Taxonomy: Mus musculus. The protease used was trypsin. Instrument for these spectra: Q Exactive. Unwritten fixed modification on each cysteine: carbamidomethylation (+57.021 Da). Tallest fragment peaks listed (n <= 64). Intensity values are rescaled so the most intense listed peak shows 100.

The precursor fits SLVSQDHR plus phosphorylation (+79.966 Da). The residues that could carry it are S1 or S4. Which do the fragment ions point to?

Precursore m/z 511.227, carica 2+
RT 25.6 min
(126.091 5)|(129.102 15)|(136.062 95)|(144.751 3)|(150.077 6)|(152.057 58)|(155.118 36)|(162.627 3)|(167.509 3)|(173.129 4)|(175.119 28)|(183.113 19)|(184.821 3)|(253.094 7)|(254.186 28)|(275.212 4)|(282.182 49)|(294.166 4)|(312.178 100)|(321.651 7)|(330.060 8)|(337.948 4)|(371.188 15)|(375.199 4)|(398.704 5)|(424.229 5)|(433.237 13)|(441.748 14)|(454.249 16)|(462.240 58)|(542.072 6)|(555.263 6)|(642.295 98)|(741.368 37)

Answer: S1 (S[+79.9663]LVSQDHR). S1, not S4, is consistent with y6^2 at 371.188, y5 at 642.295 and y6 at 741.368.

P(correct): 99%
Peak identities:
ion	m/z
y2	312.18
y5	642.30
precursor-H3PO4^2	462.24
b3-H3PO4	282.18
y6	741.37
y1	175.12
b2-H3PO4	183.11
y6^2	371.19
a2	253.09
y5^2	321.65
y4	555.26
y2-H2O	294.17